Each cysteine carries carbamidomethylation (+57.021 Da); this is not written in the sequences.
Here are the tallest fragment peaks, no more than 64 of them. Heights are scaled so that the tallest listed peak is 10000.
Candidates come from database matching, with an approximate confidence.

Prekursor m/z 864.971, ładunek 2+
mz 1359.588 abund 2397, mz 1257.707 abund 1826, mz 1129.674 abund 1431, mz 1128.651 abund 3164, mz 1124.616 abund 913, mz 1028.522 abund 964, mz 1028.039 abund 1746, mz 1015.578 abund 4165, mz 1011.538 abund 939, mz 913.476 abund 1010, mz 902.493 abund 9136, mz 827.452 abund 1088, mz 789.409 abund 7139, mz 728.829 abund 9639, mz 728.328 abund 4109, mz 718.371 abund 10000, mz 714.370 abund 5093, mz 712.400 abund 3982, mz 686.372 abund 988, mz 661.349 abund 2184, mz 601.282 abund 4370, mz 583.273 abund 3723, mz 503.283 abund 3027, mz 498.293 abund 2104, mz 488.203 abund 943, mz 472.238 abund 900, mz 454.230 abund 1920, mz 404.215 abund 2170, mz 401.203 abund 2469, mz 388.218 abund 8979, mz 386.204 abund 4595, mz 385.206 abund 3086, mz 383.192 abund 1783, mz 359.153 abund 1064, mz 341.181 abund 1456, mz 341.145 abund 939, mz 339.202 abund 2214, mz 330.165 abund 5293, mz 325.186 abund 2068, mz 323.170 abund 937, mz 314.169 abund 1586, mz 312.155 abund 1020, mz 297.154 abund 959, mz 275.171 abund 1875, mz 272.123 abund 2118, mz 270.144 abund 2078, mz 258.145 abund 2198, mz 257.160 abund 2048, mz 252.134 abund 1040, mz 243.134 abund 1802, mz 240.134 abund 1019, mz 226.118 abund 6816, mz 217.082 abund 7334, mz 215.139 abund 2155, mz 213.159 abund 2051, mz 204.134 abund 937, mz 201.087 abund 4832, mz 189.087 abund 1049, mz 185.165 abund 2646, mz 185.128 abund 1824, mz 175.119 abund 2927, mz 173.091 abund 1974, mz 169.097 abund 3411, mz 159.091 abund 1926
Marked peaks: 718.371 y7 | 902.493 y9 | 217.082 b2 | 789.409 y8 | 330.165 b3 | 714.370 b7 | 201.087 internal-AE | 386.204 y3-18 | 601.282 b6 | 1015.578 y10 | 583.273 b6-18 | 1128.651 y11 | 385.206 internal-EIAA | 503.283 y4 | 401.203 b4 | 258.145 y2-17 | 661.349 y6 | 404.215 y3 | 215.139 internal-EI-28 | 272.123 internal-AAE | 257.160 y2-18 | 173.091 internal-AE-28 | 454.230 b5-18 | 275.171 y2 | 1257.707 y12 | 185.128 internal-IA | 243.134 internal-EI | 383.192 b4-18 | 314.169 internal-EIA | 827.452 b8 | 189.087 a2 | 312.155 b3-18 | 686.372 a7 | 472.238 b5
Proposed peptide: SEIAAELIIAGGTVEQK (confidence 99%)
Modifications: none
Formula: C75H129N19O27
Explained intensity: 60%
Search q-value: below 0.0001
Protein match: Isobutyryl-CoA dehydrogenase (SPO0693, Q5LVK7)
Position in protein: 265-281
Order taken from the database: S1-E2, G12-T13, Q16-K17

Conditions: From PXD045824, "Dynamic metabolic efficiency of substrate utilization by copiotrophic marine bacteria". Species listed for the study: Alteromonas macleodii and Ruegeria pomeroyi DSS-3. The protein sample was treated with trypsin for digestion. The instrument was Orbitrap Fusion.